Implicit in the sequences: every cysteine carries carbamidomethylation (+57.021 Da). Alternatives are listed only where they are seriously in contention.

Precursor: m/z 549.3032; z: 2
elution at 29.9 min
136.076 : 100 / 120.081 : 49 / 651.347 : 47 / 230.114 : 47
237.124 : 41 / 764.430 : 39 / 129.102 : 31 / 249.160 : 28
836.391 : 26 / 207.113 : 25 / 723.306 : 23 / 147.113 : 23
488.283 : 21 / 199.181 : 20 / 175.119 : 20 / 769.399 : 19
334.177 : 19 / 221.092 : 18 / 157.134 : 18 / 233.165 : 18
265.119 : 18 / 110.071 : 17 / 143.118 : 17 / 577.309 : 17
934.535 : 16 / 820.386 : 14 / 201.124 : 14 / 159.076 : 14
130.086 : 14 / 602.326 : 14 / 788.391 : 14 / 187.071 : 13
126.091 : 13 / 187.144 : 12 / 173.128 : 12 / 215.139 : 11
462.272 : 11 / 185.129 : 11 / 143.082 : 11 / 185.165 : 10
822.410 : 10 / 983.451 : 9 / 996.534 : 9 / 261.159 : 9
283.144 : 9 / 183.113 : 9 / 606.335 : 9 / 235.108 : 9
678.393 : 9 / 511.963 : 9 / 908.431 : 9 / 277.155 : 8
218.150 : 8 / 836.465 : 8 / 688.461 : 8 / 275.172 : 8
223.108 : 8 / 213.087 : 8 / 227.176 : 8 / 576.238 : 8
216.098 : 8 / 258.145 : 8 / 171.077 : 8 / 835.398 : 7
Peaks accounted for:
  147.113 y1 +K
  275.172 y2 +Q
  488.283 y5 +GGV
  651.347 y6 +Y
  764.430 y7 +I
  934.535 y9 +GL
  221.092 b2 +YG
  334.177 b3 +L
  129.102 y1-H2O
  130.086 y1-NH3
  258.145 y2-NH3
  136.076 imm. Y
Suggested sequence: YGLIYGGVQK [0.95]
Modifications: none | Formula: C52H80N12O14 | Monoisotopic mass: 1096.5917 Da | Error: +0.1 ppm | Cleavages seen: 7 of 9 | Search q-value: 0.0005 | Order taken from the database: G6-V8

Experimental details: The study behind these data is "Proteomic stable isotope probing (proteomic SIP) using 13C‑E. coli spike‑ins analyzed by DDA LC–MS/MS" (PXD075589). Sample details: organism: mouse gut microbiome with Escherichia coli spike-in; material: feces peptides spiked with E. coli peptides; treatment: 13C-labeled E. coli peptide spike-in; dose: 2 atom% 13C. Proteolysis: trypsin. Setup: Orbitrap Fusion, HCD.